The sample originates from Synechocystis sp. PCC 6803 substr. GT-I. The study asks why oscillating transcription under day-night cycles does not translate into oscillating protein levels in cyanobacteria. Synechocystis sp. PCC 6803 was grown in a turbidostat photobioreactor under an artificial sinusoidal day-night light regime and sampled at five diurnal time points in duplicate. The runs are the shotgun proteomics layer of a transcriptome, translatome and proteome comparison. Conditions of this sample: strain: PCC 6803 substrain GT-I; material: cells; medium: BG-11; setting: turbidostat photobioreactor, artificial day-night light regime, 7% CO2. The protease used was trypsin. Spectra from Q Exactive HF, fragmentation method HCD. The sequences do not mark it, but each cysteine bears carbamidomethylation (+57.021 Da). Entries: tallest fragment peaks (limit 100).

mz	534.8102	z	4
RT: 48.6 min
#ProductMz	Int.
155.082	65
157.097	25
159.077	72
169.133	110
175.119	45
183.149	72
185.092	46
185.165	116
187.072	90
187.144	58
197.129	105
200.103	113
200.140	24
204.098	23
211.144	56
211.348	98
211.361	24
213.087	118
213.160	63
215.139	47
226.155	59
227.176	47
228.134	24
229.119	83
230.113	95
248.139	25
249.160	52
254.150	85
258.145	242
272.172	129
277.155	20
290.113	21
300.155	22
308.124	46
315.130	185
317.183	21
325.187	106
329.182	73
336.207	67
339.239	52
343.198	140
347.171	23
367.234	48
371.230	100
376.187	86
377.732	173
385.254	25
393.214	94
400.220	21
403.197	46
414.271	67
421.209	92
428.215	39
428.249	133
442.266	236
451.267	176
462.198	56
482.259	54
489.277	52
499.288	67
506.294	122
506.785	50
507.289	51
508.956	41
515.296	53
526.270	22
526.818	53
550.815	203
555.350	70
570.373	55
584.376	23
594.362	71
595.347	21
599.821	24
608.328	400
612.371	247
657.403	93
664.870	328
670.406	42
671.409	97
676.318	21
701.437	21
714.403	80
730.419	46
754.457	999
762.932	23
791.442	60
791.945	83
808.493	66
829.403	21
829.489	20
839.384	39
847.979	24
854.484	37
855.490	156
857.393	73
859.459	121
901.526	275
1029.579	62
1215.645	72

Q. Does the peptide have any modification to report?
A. No reportable modification.

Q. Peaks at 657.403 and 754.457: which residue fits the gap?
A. The two peaks differ by 97.054; this matches proline (P), residue mass 97.053.

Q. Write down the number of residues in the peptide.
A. The peptide has 20 residues.

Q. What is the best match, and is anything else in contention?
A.
- ITQVIGPVIDAQFPSGKLPR (prob. 99%)

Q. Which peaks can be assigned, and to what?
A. internal GP at 155.082; internal PS-CO at 157.097; internal DA-CO at 159.077; y1 at 175.119; internal LP-CO at 183.149; internal PS at 185.092; internal VI-CO at 185.165; internal DA at 187.072; a2 at 187.144; b2-H2O at 197.129; internal AQ at 200.103; internal QV-CO at 200.140; internal LP at 211.144; internal VI at 213.160; b2 at 215.139; internal QV at 228.134; internal ID at 229.119; internal TQ at 230.113; internal GPV at 254.150; y2 at 272.172; internal IDA at 300.155; internal DAQ at 315.130; b3-H2O at 325.187; internal TQV at 329.182; internal KLP at 339.239; b3 at 343.198; internal AQF at 347.171; internal VIGP at 367.234; y7²⁺ at 377.732; y3 at 385.254; a4 at 414.271; internal IDAQ at 428.215; b4 at 442.266; y8²⁺ at 451.267; internal DAQF at 462.198; y9-H2O²⁺ at 506.294; y9-NH3²⁺ at 506.785; y9-NH3²⁺ isotope at 507.289; y14³⁺ at 508.956; y9²⁺ at 515.296; y10²⁺ at 550.815; b5 at 555.350; y5 at 570.373; a6 at 584.376; b6-H2O at 594.362; b6-NH3 at 595.347; y11²⁺ at 608.328; b6 at 612.371; y6 at 657.403; y12²⁺ at 664.870; y13²⁺ at 714.403; y7 at 754.457; y14²⁺ at 762.932; y15²⁺ at 791.442; y15²⁺ isotope at 791.945; b8 at 808.493; y16²⁺ at 847.979; y8 at 901.526; y9 at 1029.579; y11 at 1215.645

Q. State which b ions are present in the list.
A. b2, b3, b4, b5, b6 and b8.

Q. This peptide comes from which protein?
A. ATP synthase subunit beta (atpD, P26527), residues 13 to 32.

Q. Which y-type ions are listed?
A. y1, y2, y3, y5, y6, y7, y8, y9, y10, y11, y12, y13, y14, y15 and y16.

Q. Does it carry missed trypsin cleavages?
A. Missed cleavages: 1; C-terminal to K17.